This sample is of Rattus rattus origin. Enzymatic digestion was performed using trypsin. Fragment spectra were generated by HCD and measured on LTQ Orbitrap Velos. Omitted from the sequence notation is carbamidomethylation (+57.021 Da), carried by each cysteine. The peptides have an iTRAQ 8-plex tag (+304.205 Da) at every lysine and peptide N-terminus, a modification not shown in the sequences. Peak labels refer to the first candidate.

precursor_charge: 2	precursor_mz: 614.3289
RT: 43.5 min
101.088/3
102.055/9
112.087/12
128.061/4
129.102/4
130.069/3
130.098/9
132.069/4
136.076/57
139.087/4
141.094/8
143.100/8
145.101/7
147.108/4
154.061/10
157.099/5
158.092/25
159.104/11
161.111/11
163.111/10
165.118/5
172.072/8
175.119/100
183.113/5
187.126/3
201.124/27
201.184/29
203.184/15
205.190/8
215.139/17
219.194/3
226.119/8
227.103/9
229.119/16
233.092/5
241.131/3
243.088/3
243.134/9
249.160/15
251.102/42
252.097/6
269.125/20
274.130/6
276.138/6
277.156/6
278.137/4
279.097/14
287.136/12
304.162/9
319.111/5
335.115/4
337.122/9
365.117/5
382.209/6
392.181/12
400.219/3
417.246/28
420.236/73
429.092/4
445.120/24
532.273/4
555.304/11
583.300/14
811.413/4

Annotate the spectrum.
102.055 = Imm-E, 112.087 = Imm-R-17, 136.076 = Imm-Y, 158.092 = y1-17, 175.119 = y1, 201.124 = int(LD-28), 215.139 = int(LE-28), 229.119 = int(LD), 243.134 = int(LE), 249.160 = int(YL-28), 277.156 = int(YL), 287.136 = y2-17, 304.162 = y2, 392.181 = int(YLD), 400.219 = y3-17, 417.246 = y3, 420.236 = b1, 532.273 = y4, 555.304 = a2, 583.300 = b2, 811.413 = b4

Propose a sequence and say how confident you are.
DYLDLER
Confidence: confident, 99%
Could also be: nothing close

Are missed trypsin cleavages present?
Zero.